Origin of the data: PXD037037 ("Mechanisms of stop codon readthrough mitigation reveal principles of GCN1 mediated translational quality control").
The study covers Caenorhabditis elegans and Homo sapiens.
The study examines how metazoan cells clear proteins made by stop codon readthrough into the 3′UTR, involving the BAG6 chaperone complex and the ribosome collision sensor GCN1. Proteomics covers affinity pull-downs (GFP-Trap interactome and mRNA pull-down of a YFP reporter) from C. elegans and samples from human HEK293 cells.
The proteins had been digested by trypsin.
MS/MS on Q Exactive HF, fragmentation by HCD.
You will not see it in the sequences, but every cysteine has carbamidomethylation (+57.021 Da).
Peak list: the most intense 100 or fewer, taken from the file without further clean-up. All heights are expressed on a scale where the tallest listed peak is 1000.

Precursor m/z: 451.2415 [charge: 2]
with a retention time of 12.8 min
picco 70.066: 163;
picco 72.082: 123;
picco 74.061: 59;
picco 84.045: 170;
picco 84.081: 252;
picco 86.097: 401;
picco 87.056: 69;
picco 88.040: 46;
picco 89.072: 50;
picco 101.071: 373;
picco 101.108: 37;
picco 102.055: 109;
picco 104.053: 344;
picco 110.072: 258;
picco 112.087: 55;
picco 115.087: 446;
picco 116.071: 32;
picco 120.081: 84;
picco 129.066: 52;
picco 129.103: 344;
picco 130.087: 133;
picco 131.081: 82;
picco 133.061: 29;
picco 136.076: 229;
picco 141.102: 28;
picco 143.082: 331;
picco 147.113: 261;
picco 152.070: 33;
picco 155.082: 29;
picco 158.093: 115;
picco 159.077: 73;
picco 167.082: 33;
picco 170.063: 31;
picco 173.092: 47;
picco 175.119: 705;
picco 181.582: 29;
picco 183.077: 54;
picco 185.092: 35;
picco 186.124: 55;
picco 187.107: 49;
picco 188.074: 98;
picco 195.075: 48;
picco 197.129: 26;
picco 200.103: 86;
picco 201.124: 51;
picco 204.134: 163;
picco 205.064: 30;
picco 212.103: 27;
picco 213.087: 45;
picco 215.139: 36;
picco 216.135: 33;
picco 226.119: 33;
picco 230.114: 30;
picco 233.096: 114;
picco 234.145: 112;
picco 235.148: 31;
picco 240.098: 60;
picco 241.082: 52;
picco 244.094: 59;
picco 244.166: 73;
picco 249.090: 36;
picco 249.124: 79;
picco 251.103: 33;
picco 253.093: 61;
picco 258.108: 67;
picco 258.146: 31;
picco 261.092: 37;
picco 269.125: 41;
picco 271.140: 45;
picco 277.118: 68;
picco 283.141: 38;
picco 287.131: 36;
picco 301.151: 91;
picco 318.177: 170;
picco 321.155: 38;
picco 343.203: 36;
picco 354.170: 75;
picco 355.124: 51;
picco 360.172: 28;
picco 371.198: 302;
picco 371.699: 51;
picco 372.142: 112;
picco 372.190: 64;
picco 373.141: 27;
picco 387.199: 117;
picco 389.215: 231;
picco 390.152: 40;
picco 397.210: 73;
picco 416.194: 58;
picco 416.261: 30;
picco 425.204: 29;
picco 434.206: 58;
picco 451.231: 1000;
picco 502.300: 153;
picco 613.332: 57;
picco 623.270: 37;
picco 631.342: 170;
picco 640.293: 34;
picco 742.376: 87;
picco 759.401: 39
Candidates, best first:
1. AAQELANGK	99%
Mass error: +2.2 ppm
Protein's organism: Caenorhabditis elegans
Precursor neutral mass: 900.468 Da
Ions assigned:
84.045: E-H2O immonium
84.081: K-NH3 immonium
86.097: L/I immonium
87.056: N immonium
101.071: Q immonium
101.108: K immonium
102.055: E immonium
115.087: a2
129.103: y1-H2O
130.087: y1-NH3
143.082: b2
147.113: y1
186.124: y2-H2O
187.107: y2-NH3
204.134: y2
271.140: b3
301.151: y3-NH3
318.177: y3
371.198: y7-H2O 2+
371.699: y7-H2O 2+ isotope
372.190: y4-NH3
389.215: y4
502.300: y5
613.332: y6-H2O
631.342: y6
742.376: y7-NH3
759.401: y7